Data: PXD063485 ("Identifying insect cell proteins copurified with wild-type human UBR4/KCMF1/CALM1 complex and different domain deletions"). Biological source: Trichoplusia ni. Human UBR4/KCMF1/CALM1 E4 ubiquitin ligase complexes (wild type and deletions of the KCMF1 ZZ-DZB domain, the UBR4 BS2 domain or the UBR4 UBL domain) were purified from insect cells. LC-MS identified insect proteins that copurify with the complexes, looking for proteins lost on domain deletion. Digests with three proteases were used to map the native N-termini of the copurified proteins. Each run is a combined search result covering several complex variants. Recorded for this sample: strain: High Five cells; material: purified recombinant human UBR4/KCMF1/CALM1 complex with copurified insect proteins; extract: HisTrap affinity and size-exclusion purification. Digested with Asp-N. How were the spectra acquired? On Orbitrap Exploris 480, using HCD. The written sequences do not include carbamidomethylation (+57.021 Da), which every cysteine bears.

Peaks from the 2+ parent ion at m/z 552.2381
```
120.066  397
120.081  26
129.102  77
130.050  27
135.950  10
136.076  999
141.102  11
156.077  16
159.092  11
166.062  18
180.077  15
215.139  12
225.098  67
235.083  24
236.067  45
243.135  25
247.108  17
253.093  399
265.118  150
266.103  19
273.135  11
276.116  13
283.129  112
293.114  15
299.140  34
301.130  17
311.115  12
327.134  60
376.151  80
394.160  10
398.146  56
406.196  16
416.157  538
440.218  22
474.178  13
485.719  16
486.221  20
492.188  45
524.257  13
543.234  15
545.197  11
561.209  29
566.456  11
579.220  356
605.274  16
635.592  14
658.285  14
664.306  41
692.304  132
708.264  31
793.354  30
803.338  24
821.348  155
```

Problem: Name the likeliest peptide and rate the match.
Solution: DHYYIEYT (confidence 0.99)

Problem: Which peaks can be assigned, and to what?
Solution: [(120.066, "y1"), (136.076, "immonium Y"), (215.139, "int. IE-CO"), (225.098, "a2"), (235.083, "b2-H2O"), (243.135, "int. IE"), (253.093, "b2"), (265.118, "y2-H2O"), (273.135, "int. HY-CO"), (283.129, "y2"), (293.114, "int. EY"), (299.140, "int. YY-CO"), (301.130, "int. HY"), (327.134, "int. YY"), (394.160, "y3-H2O"), (398.146, "b3-H2O"), (406.196, "int. YIE"), (416.157, "b3"), (440.218, "int. YYI"), (485.719, "y7-H2O^2"), (543.234, "parent-H2O^2"), (561.209, "b4-H2O"), (579.220, "b4"), (664.306, "a5"), (692.304, "b5"), (793.354, "a6"), (803.338, "b6-H2O"), (821.348, "b6")]

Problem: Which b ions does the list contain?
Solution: b2, b3, b4, b5 and b6.

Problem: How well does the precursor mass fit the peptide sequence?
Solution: The m/z should be 552.2376 in theory, so the error is +0.8 ppm.